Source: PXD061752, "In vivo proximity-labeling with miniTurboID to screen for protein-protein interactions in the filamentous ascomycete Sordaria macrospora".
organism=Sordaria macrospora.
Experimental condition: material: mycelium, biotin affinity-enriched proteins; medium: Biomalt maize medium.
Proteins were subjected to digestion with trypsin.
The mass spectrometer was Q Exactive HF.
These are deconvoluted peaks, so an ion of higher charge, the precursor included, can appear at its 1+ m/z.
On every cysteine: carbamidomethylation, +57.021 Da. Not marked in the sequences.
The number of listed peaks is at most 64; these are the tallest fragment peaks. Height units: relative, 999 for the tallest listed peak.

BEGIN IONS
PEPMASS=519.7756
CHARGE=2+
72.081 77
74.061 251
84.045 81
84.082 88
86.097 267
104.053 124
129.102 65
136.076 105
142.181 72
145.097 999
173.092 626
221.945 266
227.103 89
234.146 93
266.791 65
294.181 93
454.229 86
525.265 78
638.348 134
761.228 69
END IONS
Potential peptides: {"TAEVIAGYSK": "99%"}
Calculated mass: 1037.5393 Da
Mass error: -2.6 ppm
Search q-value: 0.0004
Source protein: Probable enoyl-CoA hydratase, mitochondrial (SMACR_02210, A0A8S8ZMR8)
Position in protein: 235-244
Protein's organism: Sordaria macrospora
Stretches of unproven order: T1-A2, E3-V4, G7-Y8, S9-K10
Labelled peaks: 72.081 V immonium, 74.061 a1, 84.045 E-H2O immonium, 84.082 K-NH3 immonium, 86.097 L/I immonium, 129.102 y1-H2O, 136.076 Y immonium, 145.097 a2, 173.092 b2, 234.146 y2, 454.229 y4, 525.265 y5, 638.348 y6